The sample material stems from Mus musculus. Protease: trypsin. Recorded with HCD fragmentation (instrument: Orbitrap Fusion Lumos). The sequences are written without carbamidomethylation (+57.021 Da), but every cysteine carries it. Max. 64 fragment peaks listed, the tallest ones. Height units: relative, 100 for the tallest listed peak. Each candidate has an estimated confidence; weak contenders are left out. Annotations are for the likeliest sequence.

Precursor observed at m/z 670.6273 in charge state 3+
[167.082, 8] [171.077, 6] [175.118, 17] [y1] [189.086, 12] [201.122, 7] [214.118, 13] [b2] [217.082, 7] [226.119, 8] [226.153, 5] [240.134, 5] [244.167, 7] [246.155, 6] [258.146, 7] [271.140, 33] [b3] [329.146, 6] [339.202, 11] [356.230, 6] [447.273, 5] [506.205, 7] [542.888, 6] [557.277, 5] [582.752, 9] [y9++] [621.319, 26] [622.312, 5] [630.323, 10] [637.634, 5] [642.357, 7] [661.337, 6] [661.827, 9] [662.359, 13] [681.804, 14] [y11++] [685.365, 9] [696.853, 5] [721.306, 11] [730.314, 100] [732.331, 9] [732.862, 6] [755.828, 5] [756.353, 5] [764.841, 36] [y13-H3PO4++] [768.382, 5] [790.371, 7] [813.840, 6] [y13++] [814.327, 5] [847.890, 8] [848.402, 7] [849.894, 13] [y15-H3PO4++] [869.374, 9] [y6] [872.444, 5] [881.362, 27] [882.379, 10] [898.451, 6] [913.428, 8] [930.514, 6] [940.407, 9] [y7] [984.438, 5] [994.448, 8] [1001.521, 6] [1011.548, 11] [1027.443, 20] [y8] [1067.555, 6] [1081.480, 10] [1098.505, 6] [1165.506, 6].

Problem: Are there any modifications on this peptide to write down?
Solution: Yes. Reportable: phosphorylation on S6.

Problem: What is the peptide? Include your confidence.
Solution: VNGLPS[Phospho]PTHSAHCSFYR
Confidence: 99%
Not ruled out: none in contention

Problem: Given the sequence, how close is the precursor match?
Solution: Theoretical m/z 670.6278; mass error -0.7 ppm.